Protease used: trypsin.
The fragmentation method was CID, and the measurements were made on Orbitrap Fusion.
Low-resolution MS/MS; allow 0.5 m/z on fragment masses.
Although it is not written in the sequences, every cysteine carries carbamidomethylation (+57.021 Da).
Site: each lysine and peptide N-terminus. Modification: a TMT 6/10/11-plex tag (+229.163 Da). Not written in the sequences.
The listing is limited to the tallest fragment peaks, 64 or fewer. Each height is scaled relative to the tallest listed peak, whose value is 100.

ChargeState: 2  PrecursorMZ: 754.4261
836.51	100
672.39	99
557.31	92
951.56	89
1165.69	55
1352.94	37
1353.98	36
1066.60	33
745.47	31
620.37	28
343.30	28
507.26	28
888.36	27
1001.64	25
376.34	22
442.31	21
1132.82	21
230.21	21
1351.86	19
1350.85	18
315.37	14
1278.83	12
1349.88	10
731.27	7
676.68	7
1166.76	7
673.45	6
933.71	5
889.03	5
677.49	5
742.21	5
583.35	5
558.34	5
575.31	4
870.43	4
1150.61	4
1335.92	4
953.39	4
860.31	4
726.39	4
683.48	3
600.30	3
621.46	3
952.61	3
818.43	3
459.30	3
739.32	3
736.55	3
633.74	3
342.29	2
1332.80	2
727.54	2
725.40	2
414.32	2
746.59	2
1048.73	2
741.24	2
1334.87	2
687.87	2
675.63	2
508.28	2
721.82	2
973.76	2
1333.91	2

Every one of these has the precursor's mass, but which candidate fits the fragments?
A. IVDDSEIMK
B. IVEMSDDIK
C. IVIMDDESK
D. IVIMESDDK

A - IVDDSEIMK.

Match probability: 0.99
Ions assigned: y(1)+ 376.34; y(2)+ 507.26; y(3)+ 620.37; y(5)+ 836.51; y(6)+ 951.56; y(7)+ 1066.60; y(8)+ 1165.69; y(8)++ 583.35; b(1)+ 343.30; b(2)+ 442.31; b(3)+ 557.31; b(4)+ 672.39; b(6)+ 888.36; b(7)+ 1001.64; b(8)+ 1132.82; y(5)-H2O+ 818.43; b(6)-H2O+ 870.43; a(1)+ 315.37; a(2)+ 414.32; p-H2O++ 745.47; y(2)+ isotope 508.28; b(3)+ isotope 558.34; y(3)+ isotope 621.46; b(4)+ isotope 673.45; y(6)+ isotope 952.61; y(8)+ isotope 1166.76